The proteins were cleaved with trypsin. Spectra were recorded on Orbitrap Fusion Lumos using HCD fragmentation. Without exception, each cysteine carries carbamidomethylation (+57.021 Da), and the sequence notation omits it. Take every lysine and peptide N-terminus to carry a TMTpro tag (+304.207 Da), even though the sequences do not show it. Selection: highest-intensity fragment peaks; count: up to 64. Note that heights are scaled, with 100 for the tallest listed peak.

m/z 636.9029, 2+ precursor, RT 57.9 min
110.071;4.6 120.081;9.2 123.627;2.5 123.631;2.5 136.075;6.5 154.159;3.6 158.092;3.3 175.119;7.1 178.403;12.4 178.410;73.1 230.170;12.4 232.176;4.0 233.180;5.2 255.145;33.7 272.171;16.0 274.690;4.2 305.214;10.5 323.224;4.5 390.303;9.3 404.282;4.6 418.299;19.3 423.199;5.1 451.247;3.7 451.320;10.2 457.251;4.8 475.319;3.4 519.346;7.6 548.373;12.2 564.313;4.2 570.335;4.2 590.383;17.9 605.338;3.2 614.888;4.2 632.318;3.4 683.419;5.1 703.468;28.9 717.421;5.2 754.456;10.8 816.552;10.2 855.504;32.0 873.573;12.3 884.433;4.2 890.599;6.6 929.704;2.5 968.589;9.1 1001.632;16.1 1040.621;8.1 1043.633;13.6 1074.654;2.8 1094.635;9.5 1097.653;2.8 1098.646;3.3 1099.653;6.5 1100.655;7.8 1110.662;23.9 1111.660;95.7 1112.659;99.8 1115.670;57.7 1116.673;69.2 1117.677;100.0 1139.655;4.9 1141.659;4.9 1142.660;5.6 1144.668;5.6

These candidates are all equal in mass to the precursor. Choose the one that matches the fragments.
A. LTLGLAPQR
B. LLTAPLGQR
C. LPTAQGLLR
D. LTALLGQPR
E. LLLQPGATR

D, peptide LTALLGQPR.

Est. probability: 0.99
Annotated peaks: y(2)-17 = 255.145, y(8) = 855.504, b(4) = 703.468, b(1) = 418.299, b(3) = 590.383, b(7) = 1001.632, y(2) = 272.171, b(6) = 873.573, y(7) = 754.456, intact tag = 305.214, b(5) = 816.552, a(1) = 390.303, b(2) = 519.346, y(1) = 175.119, y(6) = 683.419, y(4) = 457.251, y(5) = 570.335, y(1)-17 = 158.092